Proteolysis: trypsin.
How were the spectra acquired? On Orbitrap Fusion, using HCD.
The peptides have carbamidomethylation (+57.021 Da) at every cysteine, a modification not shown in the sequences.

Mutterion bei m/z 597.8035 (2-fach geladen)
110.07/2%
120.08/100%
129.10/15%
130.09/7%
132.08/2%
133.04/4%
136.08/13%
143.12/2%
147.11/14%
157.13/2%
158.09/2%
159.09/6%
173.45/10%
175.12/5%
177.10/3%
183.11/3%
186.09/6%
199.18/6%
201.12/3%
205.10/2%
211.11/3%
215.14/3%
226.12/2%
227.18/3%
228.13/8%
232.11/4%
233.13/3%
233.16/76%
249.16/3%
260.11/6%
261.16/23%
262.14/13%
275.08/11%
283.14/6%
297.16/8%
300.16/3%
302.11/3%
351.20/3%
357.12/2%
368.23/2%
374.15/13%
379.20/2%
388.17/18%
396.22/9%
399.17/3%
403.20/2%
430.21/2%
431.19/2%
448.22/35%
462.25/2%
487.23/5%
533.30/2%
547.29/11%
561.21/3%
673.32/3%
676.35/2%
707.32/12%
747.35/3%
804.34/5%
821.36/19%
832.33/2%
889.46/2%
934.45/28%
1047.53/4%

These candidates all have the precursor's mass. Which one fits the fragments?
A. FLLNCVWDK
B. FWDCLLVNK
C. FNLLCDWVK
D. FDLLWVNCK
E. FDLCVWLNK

(A)
How many b and y ions does each candidate match? 9 for A, 4 for B, 4 for C, 2 for D and 5 for E.

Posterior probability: 99%
Peak assignments: 147.11 y1, 262.14 y2, 448.22 y3, 547.29 y4, 707.32 y5, 821.36 y6, 934.45 y7, 1047.53 y8, 261.16 b2, 129.10 y1-H2O, 130.09 y1-NH3, 430.21 y3-H2O, 431.19 y3-NH3, 804.34 y6-NH3, 233.16 a2, 199.18 internal-LL-CO, 227.18 internal-LL, 228.13 internal-LN, 232.11 internal-CV-CO, 260.11 internal-CV, 275.08 internal-NC, 302.11 internal-WD, 374.15 internal-NCV, 388.17 internal-LNC, 487.23 internal-LNCV, 561.21 internal-CVWD, 120.08 immonium F, 133.04 immonium C(cam), 159.09 immonium W